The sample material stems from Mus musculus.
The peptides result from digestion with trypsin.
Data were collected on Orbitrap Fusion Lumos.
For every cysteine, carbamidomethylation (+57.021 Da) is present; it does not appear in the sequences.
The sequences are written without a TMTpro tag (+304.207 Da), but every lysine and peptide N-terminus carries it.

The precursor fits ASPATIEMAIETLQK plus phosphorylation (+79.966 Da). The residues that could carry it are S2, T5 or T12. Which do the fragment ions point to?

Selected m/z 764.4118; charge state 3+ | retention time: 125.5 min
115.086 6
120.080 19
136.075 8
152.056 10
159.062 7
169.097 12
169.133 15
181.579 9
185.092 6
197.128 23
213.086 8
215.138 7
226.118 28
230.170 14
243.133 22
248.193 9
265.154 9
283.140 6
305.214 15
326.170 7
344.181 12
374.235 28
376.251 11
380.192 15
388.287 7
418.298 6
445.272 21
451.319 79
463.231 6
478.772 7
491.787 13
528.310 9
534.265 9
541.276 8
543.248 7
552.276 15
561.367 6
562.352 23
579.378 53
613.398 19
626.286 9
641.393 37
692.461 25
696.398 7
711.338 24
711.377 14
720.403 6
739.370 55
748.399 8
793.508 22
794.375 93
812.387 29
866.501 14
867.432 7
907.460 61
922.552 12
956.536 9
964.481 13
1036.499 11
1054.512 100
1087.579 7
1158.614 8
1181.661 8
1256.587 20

Site = S2; peptide = AS(ph)PATIEMAIETLQK. The signal assigned to b2 at 543.248 and b4 at 711.338 is compatible with S2 and not with T5. Compatible with b4 at 711.338, b5 at 812.387 and b7 at 1054.512: S2. Not compatible: T12.

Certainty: 0.99
Marked peaks: 1054.51 [b7]; 794.38 [b5-H2O]; 451.32 [y1]; 907.46 [b6-H2O]; 579.38 [y2]; 812.39 [b5]; 692.46 [y3]; 711.34 [b4]; 197.13 [int TI-H2O]; 562.35 [y2-NH3]; 793.51 [y4]; 243.13 [int IE]; 445.27 [b2-H3PO4]; 1256.59 [b9]; 305.21 [cleaved tag]; 169.10 [int PA]; 922.55 [y5]; 344.18 [int TIE]; 376.25 [b1]; 1036.50 [b7-H2O]; 956.54 [b7-H3PO4]; 1158.61 [b9-H3PO4]; 215.14 [int TI]; 326.17 [int TIE-H2O]; 543.25 [b2]; 1087.58 [b8-H3PO4]; 561.37 [y2-H2O]